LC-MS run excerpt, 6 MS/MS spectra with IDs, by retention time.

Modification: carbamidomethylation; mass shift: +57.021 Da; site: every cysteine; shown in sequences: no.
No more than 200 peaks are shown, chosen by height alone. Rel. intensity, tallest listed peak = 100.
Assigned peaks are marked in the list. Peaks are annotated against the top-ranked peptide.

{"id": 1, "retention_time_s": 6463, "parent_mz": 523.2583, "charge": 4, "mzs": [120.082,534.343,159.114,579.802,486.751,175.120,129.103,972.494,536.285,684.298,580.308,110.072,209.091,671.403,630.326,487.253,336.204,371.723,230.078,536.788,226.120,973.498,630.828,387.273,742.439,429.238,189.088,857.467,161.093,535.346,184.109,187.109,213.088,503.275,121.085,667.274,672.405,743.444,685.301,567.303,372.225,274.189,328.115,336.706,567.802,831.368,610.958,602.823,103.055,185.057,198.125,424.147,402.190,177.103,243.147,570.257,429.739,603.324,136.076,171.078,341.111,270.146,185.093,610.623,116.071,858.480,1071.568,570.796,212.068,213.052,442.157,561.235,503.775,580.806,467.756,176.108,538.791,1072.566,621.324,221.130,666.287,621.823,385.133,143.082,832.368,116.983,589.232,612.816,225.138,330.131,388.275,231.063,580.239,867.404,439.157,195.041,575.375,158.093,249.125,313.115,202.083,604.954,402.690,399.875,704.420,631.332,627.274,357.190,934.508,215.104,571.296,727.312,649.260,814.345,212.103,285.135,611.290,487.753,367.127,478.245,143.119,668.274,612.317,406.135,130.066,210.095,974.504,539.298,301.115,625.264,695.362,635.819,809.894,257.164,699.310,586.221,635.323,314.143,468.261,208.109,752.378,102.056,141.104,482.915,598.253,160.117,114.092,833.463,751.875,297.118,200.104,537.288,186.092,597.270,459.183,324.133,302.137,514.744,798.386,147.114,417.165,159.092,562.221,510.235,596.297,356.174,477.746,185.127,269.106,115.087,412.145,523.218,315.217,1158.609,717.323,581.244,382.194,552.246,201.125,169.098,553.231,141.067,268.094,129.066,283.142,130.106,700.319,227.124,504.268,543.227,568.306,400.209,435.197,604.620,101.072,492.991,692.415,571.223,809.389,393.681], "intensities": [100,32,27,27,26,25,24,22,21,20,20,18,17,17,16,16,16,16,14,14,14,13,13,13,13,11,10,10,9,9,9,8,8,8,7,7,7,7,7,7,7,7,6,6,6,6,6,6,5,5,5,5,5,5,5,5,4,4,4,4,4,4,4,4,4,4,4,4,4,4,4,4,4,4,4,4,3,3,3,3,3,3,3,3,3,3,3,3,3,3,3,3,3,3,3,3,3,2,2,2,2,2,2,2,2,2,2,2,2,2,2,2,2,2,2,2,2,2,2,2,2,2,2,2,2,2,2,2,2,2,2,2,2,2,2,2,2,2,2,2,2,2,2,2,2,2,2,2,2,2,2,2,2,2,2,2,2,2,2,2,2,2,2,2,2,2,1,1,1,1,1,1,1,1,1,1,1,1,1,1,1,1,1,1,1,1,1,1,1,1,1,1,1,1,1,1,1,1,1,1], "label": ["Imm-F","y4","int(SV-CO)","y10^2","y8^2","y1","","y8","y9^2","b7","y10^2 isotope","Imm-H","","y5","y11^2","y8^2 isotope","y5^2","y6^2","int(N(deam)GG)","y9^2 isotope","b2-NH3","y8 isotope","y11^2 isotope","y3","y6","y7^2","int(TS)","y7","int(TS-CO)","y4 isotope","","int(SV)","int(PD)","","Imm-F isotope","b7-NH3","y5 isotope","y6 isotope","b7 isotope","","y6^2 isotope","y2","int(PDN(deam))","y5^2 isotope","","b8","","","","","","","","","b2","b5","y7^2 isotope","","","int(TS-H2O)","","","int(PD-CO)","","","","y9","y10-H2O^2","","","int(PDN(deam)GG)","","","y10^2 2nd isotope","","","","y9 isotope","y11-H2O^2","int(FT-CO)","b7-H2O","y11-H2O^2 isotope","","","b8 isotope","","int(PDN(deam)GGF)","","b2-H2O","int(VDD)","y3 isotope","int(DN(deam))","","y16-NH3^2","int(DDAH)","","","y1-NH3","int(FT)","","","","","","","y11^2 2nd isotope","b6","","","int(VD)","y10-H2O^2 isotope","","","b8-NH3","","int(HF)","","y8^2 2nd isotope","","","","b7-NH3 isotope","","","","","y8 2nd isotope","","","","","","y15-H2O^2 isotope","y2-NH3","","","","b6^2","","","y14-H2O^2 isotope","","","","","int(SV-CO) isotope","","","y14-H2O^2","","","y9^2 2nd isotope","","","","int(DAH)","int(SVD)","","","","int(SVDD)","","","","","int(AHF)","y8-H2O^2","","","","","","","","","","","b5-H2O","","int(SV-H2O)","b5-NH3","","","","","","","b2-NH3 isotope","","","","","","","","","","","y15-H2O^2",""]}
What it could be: {"NKPDN(deam)GGFTSVDDAHFLVR": "99%"}
Calculated monoisotopic mass: 2088.9865 Da

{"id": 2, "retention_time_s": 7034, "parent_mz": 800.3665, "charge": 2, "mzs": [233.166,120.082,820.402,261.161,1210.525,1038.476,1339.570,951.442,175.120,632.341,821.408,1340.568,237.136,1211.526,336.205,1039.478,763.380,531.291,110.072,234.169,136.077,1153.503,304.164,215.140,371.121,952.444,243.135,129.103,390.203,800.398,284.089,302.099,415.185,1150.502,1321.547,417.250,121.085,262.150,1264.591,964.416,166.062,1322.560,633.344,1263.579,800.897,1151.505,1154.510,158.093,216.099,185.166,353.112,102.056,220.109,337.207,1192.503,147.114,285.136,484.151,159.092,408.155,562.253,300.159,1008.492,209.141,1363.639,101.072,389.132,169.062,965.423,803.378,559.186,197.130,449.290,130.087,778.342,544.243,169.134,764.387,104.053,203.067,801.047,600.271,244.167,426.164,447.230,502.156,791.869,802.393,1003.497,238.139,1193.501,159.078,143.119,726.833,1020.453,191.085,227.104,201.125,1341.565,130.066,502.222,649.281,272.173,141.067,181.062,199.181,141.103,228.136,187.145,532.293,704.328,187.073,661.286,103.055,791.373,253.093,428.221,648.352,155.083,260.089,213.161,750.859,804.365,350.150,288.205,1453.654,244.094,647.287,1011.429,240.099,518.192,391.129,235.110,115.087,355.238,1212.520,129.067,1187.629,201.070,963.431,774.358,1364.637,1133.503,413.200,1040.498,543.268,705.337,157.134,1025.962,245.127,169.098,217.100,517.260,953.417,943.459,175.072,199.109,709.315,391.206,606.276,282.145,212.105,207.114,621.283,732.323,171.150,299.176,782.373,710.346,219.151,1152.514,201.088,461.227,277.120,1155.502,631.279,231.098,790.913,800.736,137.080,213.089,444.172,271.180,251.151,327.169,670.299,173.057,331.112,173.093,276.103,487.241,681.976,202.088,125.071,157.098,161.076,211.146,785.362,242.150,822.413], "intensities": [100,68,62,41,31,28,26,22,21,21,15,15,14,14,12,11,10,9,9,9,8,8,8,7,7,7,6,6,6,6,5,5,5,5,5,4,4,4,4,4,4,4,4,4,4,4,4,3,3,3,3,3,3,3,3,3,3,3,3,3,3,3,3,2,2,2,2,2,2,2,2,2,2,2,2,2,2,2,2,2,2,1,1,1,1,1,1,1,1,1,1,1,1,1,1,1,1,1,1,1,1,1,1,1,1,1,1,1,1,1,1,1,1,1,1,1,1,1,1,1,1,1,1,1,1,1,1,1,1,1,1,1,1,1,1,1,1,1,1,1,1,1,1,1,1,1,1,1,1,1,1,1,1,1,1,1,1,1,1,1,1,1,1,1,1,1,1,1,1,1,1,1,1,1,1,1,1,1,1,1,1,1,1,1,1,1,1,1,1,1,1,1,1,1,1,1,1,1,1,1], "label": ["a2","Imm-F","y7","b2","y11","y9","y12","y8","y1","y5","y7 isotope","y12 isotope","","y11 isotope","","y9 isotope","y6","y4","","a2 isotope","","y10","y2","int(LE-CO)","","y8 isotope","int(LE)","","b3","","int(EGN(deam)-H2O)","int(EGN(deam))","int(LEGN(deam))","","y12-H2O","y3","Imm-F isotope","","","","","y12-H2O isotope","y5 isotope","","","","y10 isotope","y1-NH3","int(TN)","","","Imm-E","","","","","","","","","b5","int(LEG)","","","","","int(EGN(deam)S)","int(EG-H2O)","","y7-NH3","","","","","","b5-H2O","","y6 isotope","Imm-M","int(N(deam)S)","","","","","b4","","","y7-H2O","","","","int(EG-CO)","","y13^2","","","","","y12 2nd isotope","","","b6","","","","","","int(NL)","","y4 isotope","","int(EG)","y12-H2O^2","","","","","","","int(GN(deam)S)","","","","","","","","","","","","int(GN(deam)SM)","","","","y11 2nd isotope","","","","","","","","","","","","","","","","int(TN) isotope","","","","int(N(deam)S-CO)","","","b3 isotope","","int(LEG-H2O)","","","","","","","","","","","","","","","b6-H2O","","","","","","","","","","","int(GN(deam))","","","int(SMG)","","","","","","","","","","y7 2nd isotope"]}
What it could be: {"FLEGN(deam)SMGMTNLER": "99%"}
Calculated monoisotopic mass: 1598.7069 Da
Looks chimeric with: VHVLWWNESADSR, 2+, precursor 799.89. Ions: 237.14 is b2 | 262.15 is y2 | 336.21 is b3 | 449.29 is b4 | 964.42 is y8 | 1150.50 is y9 | 1263.58 is y10

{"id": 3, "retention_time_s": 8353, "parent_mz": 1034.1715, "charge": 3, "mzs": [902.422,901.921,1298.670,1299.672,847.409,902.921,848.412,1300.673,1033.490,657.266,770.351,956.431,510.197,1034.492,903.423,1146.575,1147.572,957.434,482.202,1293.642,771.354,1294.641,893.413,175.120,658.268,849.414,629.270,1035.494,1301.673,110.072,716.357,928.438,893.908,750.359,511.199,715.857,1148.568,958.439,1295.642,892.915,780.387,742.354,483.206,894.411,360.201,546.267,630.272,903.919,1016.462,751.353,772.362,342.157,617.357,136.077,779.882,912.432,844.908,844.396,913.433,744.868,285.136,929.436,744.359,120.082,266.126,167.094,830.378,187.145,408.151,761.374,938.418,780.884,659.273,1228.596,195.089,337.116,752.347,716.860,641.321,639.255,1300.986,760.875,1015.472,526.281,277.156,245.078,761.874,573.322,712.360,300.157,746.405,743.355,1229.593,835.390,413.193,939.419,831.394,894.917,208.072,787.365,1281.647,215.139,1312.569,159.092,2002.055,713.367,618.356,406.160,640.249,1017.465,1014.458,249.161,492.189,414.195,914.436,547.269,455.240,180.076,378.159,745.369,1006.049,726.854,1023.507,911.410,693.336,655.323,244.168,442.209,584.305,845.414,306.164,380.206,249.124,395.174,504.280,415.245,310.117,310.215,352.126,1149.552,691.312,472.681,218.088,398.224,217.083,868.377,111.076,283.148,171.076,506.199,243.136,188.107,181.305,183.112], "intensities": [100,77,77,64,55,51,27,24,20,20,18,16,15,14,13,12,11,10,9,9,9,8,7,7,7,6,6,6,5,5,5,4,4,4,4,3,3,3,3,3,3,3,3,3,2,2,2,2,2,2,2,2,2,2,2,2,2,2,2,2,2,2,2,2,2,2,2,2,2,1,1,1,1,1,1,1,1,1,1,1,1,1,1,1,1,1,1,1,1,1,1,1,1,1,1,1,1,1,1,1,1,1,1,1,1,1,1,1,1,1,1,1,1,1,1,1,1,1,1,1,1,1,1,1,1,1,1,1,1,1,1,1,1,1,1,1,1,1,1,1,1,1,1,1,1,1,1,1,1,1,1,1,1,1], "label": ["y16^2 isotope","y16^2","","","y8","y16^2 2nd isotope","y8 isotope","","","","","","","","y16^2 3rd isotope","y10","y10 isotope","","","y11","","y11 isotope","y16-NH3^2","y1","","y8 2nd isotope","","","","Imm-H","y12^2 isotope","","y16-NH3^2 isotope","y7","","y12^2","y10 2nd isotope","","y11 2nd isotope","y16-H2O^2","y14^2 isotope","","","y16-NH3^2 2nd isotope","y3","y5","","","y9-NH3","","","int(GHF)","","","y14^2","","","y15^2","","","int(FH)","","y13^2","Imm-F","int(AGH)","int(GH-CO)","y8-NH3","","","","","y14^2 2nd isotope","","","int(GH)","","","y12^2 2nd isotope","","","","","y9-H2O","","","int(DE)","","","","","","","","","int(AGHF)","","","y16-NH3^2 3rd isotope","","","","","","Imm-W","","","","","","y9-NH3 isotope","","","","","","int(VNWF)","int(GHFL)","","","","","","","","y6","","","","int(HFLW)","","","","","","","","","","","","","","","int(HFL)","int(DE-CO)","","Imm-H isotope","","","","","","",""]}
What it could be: {"(ac)-IFHVNWFRRDEAGHFLWPGFGENAR": "90%"}
Calculated monoisotopic mass: 3099.5005 Da

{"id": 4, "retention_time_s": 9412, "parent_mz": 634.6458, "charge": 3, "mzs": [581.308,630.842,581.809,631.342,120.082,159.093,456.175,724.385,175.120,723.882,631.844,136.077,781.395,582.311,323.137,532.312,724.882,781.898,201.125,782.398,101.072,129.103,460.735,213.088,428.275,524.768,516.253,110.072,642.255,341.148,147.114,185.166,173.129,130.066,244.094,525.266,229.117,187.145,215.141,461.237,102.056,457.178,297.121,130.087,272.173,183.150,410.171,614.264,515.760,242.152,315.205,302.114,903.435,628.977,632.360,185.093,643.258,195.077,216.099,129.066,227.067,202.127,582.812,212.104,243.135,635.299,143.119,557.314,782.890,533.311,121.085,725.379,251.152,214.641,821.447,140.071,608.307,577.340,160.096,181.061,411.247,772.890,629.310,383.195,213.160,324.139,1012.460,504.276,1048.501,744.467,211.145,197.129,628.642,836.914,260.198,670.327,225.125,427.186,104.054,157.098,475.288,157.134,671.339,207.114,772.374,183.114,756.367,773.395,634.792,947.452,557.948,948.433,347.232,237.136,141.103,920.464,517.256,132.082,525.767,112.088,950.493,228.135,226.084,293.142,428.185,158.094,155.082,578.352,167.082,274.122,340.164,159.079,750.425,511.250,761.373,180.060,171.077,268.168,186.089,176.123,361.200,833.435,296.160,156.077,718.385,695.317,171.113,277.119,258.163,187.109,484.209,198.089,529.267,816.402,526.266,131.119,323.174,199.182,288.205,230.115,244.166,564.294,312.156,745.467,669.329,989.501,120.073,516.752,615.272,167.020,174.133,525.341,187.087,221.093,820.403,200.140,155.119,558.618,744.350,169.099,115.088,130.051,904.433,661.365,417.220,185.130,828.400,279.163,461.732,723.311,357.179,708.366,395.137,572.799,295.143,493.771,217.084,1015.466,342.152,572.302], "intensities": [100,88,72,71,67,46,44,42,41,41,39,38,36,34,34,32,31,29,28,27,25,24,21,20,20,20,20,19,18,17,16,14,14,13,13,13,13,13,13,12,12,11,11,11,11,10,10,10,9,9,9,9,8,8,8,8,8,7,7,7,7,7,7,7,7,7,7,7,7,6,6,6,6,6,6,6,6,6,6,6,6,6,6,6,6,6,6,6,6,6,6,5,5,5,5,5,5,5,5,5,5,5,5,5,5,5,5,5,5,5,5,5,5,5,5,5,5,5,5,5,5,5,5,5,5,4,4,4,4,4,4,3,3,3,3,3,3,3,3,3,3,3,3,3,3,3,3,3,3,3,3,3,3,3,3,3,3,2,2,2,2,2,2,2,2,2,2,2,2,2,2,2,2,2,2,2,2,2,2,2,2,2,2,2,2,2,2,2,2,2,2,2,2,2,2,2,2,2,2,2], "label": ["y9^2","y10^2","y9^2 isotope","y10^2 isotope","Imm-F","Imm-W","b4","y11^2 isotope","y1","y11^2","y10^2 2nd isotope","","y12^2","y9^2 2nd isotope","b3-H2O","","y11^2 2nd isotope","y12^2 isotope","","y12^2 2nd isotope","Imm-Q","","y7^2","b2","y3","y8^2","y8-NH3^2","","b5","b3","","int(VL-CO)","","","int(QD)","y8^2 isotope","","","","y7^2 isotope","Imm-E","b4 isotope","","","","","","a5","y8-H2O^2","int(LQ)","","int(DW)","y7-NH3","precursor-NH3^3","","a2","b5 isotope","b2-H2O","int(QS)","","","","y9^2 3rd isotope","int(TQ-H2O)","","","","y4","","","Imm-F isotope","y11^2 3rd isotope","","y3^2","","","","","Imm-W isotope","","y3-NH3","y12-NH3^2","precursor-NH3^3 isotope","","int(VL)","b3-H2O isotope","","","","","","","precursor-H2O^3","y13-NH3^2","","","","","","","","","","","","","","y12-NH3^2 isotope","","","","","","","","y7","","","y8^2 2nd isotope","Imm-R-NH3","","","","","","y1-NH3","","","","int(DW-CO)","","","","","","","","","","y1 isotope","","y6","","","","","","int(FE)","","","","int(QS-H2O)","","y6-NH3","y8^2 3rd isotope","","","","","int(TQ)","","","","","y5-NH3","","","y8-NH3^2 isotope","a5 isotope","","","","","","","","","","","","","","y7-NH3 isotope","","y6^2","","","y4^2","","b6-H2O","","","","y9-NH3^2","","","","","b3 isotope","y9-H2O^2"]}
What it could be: {"(pyro)-QTQDWVLQSFEEPRR": "99%"}
Calculated monoisotopic mass: 1900.9068 Da

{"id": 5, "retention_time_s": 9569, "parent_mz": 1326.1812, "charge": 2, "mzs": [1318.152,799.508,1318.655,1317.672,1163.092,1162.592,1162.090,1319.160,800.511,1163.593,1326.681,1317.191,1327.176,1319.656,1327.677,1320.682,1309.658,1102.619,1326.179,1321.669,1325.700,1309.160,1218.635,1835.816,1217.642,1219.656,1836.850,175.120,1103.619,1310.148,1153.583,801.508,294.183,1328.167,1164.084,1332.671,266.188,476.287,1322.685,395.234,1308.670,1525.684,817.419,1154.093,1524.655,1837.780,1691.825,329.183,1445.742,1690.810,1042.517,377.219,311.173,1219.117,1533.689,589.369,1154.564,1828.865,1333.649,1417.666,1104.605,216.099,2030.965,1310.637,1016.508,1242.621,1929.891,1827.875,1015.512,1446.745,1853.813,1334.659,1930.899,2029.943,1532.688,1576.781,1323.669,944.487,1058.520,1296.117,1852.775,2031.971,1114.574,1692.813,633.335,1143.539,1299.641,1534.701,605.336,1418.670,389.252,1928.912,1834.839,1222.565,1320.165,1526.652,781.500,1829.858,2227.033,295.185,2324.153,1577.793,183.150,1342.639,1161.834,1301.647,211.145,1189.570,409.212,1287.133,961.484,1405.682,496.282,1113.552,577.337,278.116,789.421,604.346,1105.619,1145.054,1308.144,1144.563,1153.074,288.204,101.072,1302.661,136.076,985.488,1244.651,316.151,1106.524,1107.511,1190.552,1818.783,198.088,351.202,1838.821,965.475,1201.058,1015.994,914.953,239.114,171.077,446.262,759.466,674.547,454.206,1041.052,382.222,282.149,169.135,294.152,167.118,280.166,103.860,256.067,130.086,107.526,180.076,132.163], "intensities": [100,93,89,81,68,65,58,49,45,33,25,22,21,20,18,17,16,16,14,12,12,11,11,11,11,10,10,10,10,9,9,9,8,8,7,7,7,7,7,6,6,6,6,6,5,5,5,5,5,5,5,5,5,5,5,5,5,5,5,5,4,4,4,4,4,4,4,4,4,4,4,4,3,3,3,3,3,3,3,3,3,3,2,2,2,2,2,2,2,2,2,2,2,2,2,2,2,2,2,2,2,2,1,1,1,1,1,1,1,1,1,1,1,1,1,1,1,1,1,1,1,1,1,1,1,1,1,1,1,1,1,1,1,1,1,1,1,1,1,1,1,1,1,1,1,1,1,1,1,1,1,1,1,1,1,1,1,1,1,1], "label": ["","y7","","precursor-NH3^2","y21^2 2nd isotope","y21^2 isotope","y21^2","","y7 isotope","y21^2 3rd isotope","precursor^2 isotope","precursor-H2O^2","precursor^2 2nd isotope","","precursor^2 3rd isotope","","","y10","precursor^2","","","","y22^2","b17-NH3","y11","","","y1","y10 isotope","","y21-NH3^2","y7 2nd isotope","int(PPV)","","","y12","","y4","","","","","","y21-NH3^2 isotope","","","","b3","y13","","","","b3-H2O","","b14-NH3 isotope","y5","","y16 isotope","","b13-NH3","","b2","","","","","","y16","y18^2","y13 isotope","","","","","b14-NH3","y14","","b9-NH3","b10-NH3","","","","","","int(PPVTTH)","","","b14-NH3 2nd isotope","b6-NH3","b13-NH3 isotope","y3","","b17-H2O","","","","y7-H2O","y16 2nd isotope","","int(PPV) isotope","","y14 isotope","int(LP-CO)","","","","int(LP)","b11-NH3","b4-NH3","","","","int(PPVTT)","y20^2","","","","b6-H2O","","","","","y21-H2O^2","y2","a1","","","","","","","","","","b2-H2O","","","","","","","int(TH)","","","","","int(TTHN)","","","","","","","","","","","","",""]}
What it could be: {"QSLPPVTTHNMIDDSTDPILSTIR": "99%"}
Calculated monoisotopic mass: 2650.3272 Da

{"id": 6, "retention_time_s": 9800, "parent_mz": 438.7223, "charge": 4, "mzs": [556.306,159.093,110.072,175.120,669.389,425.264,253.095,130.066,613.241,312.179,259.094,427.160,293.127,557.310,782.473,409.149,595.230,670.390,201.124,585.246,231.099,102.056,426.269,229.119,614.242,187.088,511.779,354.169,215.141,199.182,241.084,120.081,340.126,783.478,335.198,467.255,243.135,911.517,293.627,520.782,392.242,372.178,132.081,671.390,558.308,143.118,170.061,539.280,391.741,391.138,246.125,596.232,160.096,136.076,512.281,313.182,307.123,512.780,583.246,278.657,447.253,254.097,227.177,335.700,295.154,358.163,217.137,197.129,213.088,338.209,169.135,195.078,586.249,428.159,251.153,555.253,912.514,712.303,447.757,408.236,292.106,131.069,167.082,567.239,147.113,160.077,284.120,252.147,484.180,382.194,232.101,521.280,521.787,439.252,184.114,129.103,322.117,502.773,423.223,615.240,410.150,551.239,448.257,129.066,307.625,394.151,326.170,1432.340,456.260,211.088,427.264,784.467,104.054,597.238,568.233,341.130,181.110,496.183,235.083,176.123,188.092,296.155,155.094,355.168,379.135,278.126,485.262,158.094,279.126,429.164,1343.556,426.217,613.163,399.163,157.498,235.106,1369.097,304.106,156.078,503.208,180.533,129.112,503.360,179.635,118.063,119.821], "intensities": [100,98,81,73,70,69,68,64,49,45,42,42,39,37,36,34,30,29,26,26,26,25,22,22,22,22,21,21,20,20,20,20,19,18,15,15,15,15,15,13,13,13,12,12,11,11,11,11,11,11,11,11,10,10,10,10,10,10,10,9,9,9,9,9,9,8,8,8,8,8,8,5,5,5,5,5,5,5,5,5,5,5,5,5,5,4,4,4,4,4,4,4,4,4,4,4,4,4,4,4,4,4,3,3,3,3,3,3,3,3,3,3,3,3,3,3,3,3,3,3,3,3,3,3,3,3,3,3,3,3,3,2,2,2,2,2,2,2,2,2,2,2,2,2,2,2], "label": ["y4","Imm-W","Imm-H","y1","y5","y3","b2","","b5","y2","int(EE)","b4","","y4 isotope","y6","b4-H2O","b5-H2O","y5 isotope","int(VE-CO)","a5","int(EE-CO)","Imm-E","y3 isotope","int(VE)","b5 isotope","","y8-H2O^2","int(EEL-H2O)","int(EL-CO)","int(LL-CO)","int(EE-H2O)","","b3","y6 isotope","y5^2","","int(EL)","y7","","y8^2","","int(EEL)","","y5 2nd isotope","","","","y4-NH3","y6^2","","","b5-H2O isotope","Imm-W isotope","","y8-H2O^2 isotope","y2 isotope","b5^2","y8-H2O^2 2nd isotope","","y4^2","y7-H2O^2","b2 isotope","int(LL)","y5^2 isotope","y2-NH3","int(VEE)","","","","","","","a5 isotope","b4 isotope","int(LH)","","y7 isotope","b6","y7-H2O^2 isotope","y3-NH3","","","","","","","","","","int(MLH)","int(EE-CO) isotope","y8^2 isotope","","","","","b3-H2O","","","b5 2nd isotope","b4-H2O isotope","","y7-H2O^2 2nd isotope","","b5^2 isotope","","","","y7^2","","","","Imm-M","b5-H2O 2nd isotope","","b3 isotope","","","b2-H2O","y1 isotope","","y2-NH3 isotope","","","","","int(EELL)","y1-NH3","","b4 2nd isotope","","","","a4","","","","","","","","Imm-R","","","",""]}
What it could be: {"HDSSWVEELLMLHR": "99%"}
Calculated monoisotopic mass: 1750.8461 Da

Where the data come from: Species: Homo sapiens. Experimental condition: method: Q Exactive, LC-MS/MS. The peptides come from proteins digested with trypsin. Dissociation method: HCD.